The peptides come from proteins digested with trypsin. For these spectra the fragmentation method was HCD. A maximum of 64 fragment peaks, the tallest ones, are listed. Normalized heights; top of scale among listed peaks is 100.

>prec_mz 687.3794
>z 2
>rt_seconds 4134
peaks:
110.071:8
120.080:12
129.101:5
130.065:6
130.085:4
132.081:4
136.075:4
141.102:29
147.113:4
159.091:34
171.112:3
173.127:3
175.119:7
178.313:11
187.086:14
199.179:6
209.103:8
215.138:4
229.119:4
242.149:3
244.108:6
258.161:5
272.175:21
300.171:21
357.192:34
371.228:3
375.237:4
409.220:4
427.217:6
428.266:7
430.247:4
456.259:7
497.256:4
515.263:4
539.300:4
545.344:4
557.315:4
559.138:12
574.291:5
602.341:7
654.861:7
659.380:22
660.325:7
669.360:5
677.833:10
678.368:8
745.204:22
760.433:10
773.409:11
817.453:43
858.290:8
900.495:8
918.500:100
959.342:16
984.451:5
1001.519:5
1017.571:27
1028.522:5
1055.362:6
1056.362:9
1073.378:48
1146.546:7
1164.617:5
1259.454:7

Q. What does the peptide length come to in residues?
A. 14 residues in total.

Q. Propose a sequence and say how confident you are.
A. LGWVTGTGGGISLR
How sure: firm

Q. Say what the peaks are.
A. 918.500 = y10 | 817.453 = y9 | 357.192 = b3 | 159.091 = Imm-W | 1017.571 = y11 | 659.380 = y7 | 760.433 = y8 | 900.495 = y10-18 | 678.368 = precursor-18(2+) | 428.266 = a4 | 175.119 = y1 | 456.259 = b4 | 244.108 = int GW | 545.344 = y5 | 375.237 = y3 | 557.315 = b5 | 539.300 = b5-18 | 371.228 = int GISL | 171.112 = b2